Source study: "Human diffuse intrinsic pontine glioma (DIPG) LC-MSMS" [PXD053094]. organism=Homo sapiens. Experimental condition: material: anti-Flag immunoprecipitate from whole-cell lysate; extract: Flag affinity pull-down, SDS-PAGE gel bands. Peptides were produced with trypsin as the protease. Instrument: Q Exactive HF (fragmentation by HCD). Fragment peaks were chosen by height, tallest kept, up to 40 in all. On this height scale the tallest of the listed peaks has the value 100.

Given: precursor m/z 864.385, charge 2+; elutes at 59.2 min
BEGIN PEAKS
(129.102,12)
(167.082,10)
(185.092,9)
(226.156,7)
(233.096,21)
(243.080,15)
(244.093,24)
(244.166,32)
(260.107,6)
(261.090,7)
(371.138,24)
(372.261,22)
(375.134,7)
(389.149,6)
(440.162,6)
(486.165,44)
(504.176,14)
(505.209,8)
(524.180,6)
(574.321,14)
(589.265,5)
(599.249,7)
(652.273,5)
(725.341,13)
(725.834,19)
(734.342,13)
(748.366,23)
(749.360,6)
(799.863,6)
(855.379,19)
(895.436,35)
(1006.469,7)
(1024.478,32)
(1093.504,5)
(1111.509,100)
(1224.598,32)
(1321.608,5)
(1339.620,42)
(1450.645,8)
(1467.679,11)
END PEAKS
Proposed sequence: EMQDLSEFC(pam)SDKPK (confident)
Calculated mass: 1726.7542 Da | Bond coverage: 11 of 13 | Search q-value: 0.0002 | Protein match: PAT complex subunit CCDC47 (CCDC47, Q96A33) | Location: 275-288 | Protein's organism: Homo sapiens | Observed mass: 1726.755 Da | Order not shown by the fragments: S10-D11, P13-K14
Peak labels: y_1-H2O at 129.102, y_2-H2O at 226.156, a_2 at 233.096, b_2-H2O at 243.080, QD internal at 244.093, y_2 at 244.166, MQ internal at 260.107, b_2 at 261.090, b_3-H2O at 371.138, y_3 at 372.261, MQD internal at 375.134, b_3 at 389.149, b_4-H2O at 486.165, b_4 at 504.176, C(pam)SDK internal at 505.209, FC(pam)SD internal at 524.180, y_5 at 574.321, b_5-H2O at 599.249, y_12-H2O^2+ at 725.341, y_12-NH3^2+ at 725.834, y_12^2+ at 734.342, y_6 at 748.366, y_13^2+ at 799.863, prec-H2O^2+ at 855.379, y_7 at 895.436, y_8-H2O at 1006.469, y_8 at 1024.478, y_9-H2O at 1093.504, y_9 at 1111.509, y_10 at 1224.598, y_11-H2O at 1321.608, y_11 at 1339.620, y_12-NH3 at 1450.645, y_12 at 1467.679